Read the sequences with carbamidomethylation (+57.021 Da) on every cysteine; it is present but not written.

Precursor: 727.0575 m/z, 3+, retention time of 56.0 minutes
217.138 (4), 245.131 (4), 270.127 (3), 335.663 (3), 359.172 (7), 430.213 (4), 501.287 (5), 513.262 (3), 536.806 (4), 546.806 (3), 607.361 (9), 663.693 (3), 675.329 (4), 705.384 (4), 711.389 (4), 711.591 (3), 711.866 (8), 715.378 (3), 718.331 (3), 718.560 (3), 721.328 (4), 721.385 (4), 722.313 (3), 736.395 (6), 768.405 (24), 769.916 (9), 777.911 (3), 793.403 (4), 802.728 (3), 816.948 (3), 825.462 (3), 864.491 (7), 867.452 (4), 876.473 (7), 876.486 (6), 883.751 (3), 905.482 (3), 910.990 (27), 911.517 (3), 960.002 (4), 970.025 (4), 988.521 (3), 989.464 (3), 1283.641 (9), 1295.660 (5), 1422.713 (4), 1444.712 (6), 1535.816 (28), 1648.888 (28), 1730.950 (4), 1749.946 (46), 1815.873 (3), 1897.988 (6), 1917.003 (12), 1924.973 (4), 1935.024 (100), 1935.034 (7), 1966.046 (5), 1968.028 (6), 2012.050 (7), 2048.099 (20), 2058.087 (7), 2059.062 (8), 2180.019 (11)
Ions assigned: 217.138 [a2]; 245.131 [b2]; 359.172 [b3]; 430.213 [b4]; 546.806 [y9 2+]; 607.361 [y5]; 711.866 [y12 2+]; 721.385 [prec-NH3 3+]; 736.395 [y6]; 768.405 [y13 2+]; 777.911 [b14-H2O 2+]; 864.491 [y7]; 910.990 [y16 2+]; 1422.713 [y12]; 1535.816 [y13]; 1648.888 [y14]; 1749.946 [y15]; 1917.003 [y17-H2O]; 1935.024 [y17]; 2048.099 [y18]
Possible sequences:
- MINATILQSDLDKEFSVVR - confident
Modifications: none | Intensity explained: 63% | Bond coverage: 11 of 18 | Precursor neutral mass: 2178.151 Da | Order not shown by the fragments: Q8-D10, L11-D12, F15-R19

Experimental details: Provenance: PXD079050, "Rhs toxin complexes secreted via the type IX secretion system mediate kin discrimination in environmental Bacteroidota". Species: Chryseobacterium nematophagum. Conditions of this sample: material: culture supernatant (secreted proteins); time: overnight culture; extract: TCA precipitation. Protease used: trypsin. The instrument used was timsTOF HT.